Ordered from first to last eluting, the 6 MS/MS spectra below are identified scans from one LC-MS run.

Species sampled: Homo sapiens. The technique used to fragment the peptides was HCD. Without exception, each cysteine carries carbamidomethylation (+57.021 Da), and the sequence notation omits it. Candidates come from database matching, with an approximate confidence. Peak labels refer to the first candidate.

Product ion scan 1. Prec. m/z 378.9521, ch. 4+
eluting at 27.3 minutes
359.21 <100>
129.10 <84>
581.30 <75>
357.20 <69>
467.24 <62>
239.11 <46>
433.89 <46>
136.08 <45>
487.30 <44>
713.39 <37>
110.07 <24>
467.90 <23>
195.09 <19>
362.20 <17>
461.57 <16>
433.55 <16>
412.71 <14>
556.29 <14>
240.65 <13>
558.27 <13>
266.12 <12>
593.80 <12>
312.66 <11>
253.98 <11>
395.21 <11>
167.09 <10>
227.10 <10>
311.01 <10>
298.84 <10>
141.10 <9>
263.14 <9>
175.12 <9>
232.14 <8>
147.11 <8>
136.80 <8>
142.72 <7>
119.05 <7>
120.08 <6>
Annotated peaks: y1 (175.12), y3 (359.21), y4 (487.30), y6 (713.39), y6²⁺ (357.20), y10²⁺ (581.30), y11³⁺ (433.55), y12³⁺ (467.24), y7-H2O²⁺ (412.71), internal HG-CO (167.09), internal HG (195.09), internal EP (227.10), internal TH (239.11), immonium H (110.07), immonium Y (136.08)
What it could be:
1. ITHGVYEPEKPSR, 99%
Mods: none
Elemental formula: C67H105N19O21
Calculated monoisotopic mass: 1511.7732 Da
Taxon: Homo sapiens

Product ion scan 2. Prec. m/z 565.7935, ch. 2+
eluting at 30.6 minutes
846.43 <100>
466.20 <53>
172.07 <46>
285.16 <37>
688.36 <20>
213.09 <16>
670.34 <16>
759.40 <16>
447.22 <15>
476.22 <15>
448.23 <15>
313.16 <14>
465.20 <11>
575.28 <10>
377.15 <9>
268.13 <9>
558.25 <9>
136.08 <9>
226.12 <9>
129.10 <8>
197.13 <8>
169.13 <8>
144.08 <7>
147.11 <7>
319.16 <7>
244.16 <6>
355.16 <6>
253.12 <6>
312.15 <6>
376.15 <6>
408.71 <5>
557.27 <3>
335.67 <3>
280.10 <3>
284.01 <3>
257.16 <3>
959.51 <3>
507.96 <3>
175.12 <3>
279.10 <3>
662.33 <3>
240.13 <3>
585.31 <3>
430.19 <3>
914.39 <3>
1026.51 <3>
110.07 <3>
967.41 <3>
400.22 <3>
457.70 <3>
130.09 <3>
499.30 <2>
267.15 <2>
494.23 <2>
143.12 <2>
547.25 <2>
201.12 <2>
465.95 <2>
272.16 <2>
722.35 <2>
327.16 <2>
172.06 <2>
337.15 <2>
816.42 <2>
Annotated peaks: y1 (147.11), y3 (319.16), y4 (447.22), y5 (575.28), y6 (688.36), y7 (759.40), y8 (846.43), y9 (959.51), b2 (172.07), b3 (285.16), y1-H2O (129.10), y1-NH3 (130.09), y4-NH3 (430.19), y5-NH3 (558.25), b3-H2O (267.15), b3-NH3 (268.13), b4-NH3 (355.16), a2 (144.08), a3 (257.16), parent-NH3²⁺ (557.27), internal IS (201.12), internal ISA (272.16), internal SAIQ (400.22)
What it could be:
1. NGISAIQQGDK, 99%
Mods: none
Elemental formula: C46H79N15O18
Calculated monoisotopic mass: 1129.5728 Da
Taxon: Homo sapiens

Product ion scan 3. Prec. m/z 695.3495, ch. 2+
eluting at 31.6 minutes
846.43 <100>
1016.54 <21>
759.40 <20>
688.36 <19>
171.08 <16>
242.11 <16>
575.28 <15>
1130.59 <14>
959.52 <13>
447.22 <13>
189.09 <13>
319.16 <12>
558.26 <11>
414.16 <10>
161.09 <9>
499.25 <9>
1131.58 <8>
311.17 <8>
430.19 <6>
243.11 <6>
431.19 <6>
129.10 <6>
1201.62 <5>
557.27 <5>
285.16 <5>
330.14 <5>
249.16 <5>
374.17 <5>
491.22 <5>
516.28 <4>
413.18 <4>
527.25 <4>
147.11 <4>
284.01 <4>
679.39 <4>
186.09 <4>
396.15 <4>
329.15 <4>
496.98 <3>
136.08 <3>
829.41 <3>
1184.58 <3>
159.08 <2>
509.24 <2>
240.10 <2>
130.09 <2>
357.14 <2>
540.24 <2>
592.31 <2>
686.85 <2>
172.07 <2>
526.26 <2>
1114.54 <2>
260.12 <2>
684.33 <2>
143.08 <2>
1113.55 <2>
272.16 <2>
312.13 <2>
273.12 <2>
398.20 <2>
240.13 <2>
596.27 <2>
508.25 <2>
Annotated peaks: y1 (147.11), y3 (319.16), y4 (447.22), y5 (575.28), y6 (688.36), y7 (759.40), y8 (846.43), y9 (959.52), y10 (1016.54), y11 (1130.59), y12 (1201.62), b2 (189.09), b3 (260.12), b4 (374.17), b5 (431.19), y1-H2O (129.10), y1-NH3 (130.09), y4-NH3 (430.19), y5-H2O (557.27), y5-NH3 (558.26), y8-NH3 (829.41), y11-NH3 (1113.55), y12-H2O²⁺ (592.31), b2-H2O (171.08), b3-H2O (242.11), b4-NH3 (357.14), b5-H2O (413.18), b5-NH3 (414.16), b6-H2O (526.26), b6-NH3 (527.25), b8-H2O (684.33), a2 (161.09), parent-NH3²⁺ (686.85), internal SA (159.08), internal NG (172.07), internal AN (186.09), internal ANG (243.11), internal ISA (272.16), internal SAN (273.12), internal NGI (285.16), internal SANG (330.14)
What it could be:
1. TSANGISAIQQGDK, 90%
Mods: none
Elemental formula: C56H96N18O23
Calculated monoisotopic mass: 1388.6896 Da
Taxon: Homo sapiens

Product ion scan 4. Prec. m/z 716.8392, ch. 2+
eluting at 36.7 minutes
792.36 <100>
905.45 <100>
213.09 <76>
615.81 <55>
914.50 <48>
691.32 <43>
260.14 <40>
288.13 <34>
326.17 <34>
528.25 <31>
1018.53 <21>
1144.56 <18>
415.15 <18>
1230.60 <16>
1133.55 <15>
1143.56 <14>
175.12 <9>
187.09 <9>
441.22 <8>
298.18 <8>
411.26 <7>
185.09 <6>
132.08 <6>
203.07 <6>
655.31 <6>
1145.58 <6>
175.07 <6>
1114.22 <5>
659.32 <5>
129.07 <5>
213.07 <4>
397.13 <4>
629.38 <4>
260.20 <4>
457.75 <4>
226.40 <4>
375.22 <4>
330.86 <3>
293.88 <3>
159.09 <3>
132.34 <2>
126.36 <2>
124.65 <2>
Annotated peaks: y1 (175.12), y3 (441.22), y4 (528.25), y5 (691.32), y6 (792.36), y7 (905.45), y8 (1018.53), y9 (1133.55), y10 (1230.60), y10²⁺ (615.81), y11²⁺ (659.32), b2 (203.07), b4 (415.15), b4-H2O (397.13), a2 (175.07), internal SP (185.09), internal PD (213.09), internal PDI (326.17)
What it could be:
1. DSPDILTYSHER, 99%
Mods: none
Elemental formula: C61H93N17O23
Calculated monoisotopic mass: 1431.6630 Da
Taxon: Homo sapiens

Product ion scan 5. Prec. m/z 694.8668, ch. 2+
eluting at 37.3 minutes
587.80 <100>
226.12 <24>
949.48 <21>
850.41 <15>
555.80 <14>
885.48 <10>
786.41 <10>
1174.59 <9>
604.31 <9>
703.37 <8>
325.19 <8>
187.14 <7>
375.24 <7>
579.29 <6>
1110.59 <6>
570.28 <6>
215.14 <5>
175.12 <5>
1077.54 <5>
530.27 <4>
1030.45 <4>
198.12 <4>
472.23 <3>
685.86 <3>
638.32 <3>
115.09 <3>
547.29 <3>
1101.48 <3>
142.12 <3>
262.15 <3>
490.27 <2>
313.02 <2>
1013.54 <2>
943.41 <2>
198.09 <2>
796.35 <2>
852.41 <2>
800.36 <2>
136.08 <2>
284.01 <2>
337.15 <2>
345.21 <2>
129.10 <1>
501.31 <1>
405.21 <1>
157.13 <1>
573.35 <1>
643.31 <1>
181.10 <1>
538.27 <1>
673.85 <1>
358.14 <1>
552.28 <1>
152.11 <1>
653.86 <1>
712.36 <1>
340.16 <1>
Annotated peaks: y1 (175.12), y2 (262.15), y3 (375.24), y4 (490.27), y5 (604.31), y6 (703.37), y7 (850.41), y8 (949.48), y9 (1077.54), y10 (1174.59), y10²⁺ (587.80), y11²⁺ (638.32), b2 (215.14), y7-CH4SO (786.41), y8-CH4SO (885.48), y9-CH4SO (1013.54), y9-H2O²⁺ (530.27), y10-CH4SO (1110.59), y10-CH4SO²⁺ (555.80), y10-NH3²⁺ (579.29), a2 (187.14), parent-H2O²⁺ (685.86), internal PQ-CO (198.12), internal PQ (226.12), internal PQV (325.19), internal PQVM[Oxidation] (472.23)
What it could be:
1. LTPQVM[Oxidation]VNDLSR, 99%
Mods: oxidation on M6
Elemental formula: C58H101N17O20S
Calculated monoisotopic mass: 1387.7130 Da
Taxon: Homo sapiens

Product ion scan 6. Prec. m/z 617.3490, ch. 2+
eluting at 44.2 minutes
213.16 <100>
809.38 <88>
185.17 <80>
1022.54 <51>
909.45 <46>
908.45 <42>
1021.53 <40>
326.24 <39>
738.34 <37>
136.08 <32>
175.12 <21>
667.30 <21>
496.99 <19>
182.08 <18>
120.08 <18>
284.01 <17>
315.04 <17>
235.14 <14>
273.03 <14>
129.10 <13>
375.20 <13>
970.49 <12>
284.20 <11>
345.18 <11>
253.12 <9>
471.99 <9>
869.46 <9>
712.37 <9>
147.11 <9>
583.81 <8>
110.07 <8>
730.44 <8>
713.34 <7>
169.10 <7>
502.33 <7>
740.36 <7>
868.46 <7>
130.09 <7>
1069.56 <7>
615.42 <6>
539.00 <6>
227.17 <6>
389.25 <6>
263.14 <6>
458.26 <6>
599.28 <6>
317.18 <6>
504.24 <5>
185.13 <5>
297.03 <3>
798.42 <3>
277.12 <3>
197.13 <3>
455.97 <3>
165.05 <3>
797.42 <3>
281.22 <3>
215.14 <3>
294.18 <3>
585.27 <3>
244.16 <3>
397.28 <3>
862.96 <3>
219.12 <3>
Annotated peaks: y1 (175.12), y3 (375.20), y4 (504.24), y5 (667.30), y6 (738.34), y7 (809.38), y8 (908.45), y9 (1021.53), b2 (213.16), b3 (326.24), a2 (185.17), internal LL (227.17), internal LVA (284.20), immonium Y (136.08), y8 isotope (909.45), y9 isotope (1022.54)
What it could be:
1. VLLVAAYEAER, 99%
Mods: none
Elemental formula: C56H92N14O17
Calculated monoisotopic mass: 1232.6765 Da
Taxon: Homo sapiens